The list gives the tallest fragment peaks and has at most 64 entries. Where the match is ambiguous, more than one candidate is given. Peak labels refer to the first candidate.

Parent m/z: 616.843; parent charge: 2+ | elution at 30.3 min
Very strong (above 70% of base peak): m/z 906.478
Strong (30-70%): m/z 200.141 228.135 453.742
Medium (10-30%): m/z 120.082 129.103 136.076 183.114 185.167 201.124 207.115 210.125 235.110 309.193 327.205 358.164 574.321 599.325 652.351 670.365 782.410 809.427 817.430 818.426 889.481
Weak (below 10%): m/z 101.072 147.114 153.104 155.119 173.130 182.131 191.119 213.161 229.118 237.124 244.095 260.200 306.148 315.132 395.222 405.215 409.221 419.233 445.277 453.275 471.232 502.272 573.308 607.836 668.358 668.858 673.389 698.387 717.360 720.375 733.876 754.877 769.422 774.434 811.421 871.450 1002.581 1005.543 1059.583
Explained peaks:
* 237.124 = y2 +FA
* 809.427 = y7
* 405.215 = y7^2+
* 906.478 = y8 +P
* 453.742 = y8^2+
* 1005.543 = y9 +V
* 228.135 = b2 +QV
* 327.205 = b3 +V
* 419.233 = y4-NH3
* 210.125 = b2-H2O
* 309.193 = b3-H2O
* 101.072 = a1
* 200.141 = a2
* 607.836 = p-H2O^2+
* 502.272 = PFEK internal
* 573.308 = PFEKA internal
* 599.325 = PPFEK internal
* 720.375 = PFEKAF internal
* 120.082 = imm(F)
Potential peptides:
  QVVPPFEKAFA 90%
Elemental formula: C60H89N13O15
Intensity explained: 51%
Source protein: inorganic diphosphatase (C3Y92_11915, A0A4P6HRG7)
Protein positions: 296-306
Observed mass: 1231.671 Da
Order taken from the database: Q1-V2, P5-A9, F10-A11

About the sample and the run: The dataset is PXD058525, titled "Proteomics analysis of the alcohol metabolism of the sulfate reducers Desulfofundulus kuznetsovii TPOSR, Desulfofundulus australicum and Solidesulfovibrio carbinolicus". Recorded for this sample: material: cells; genotype: wild type; treatment: electron donor: ethanol; dose: 20 mM; medium: sulfate basal medium with cobalt and vitamin B12; time: mid-exponential phase. The peptides result from digestion with trypsin. Acquired on Orbitrap Exploris 480 with HCD.